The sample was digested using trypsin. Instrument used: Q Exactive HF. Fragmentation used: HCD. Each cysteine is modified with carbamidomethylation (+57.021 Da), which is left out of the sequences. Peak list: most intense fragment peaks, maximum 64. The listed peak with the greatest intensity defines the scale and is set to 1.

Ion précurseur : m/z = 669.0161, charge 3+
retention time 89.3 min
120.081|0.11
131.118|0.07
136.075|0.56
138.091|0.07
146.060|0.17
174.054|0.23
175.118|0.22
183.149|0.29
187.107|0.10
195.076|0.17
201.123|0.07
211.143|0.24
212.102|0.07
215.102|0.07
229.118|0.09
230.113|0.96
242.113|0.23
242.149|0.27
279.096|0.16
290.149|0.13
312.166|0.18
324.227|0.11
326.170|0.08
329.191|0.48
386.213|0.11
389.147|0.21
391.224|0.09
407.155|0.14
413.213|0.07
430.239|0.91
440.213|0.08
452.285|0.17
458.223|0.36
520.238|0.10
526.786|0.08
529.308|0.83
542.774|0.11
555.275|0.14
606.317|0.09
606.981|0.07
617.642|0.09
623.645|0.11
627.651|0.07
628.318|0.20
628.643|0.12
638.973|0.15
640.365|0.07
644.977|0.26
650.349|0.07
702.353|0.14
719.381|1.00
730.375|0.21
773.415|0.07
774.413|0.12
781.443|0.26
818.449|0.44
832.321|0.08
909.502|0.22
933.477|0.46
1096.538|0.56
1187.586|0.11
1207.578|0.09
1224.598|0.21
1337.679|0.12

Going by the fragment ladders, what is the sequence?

From precursor m/z 669.0161 and charge 3+, the neutral mass comes to 2004.026 Da.

We read the y series from the C-terminus, starting from water plus a proton (19.018):
y1 175.118: +156.100 = R
y3 329.191: +154.073 = tentatively G + P, order unknown
y4 430.239: +101.048 = T
y5 529.308: +99.069 = V
y6 719.381: +190.073 = W(+3.99)
y7 818.449: +99.068 = V
y8 933.477: +115.028 = D
y9 1096.538: +163.061 = Y
y10 1224.598: +128.060 = Q
y11 1337.679: +113.081 = L/I
The gap from the last y ion to the whole peptide (MH+) is 667.35, which corresponds to an open gap

b ladder as read from the N-terminus, with a proton (1.007) as the base:
b2 230.113: +229.106 = tentatively Q + T, order unknown
b4 458.223: +228.110 = tentatively D + L/I, or E + V, or M + P, order unknown
b5 555.275: +97.052 = P
b7 781.443: +226.168 = a mass that would fit L/I + L/I
b8 909.502: +128.059 = Q
b10 1187.586: +278.084 = tentatively D + Y, or M + M(+15.99), order unknown

Joining the ladders at b 555.275 and y 1337.679: 113.09 = L/I

Sequence with mass gaps: [229.106][228.110]PLLQYDVW[Trp->Kynurenin]VT[154.073]R. Any L could be I.

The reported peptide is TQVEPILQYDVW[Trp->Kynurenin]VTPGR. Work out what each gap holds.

The gap of 229.106 is TQ, calculated 229.106.
The gap of 228.110 is VE, calculated 228.111.
The gap of 154.073 is PG, calculated 154.074.
Its calculated mass is 2004.032 Da, and the precursor gives 2004.026.

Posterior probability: 0.90
Peaks accounted for: 136.075 is imm(Y); 175.118 is y1; 183.149 is internal PI-CO; 187.107 is internal DV-CO; 201.123 is internal VT; 211.143 is internal PI; 212.102 is b2-H2O; 215.102 is internal DV; 229.118 is internal VE; 230.113 is b2; 242.149 is internal LQ; 279.096 is internal YD; 290.149 is internal VW[Trp->Kynurenin]; 312.166 is y3-NH3; 324.227 is internal PIL; 326.170 is internal VEP; 329.191 is y3; 407.155 is internal QYD; 413.213 is y4-NH3; 430.239 is y4; 440.213 is b4-H2O; 452.285 is internal PILQ; 458.223 is b4; 520.238 is internal LQYD; 529.308 is y5; 555.275 is b5; 650.349 is b6-H2O; 702.353 is y6-NH3; 719.381 is y6; 730.375 is internal PILQYD; 774.413 is y13++; 781.443 is b7; 818.449 is y7; 909.502 is b8; 933.477 is y8; 1096.538 is y9; 1187.586 is b10; 1207.578 is y10-NH3; 1224.598 is y10; 1337.679 is y11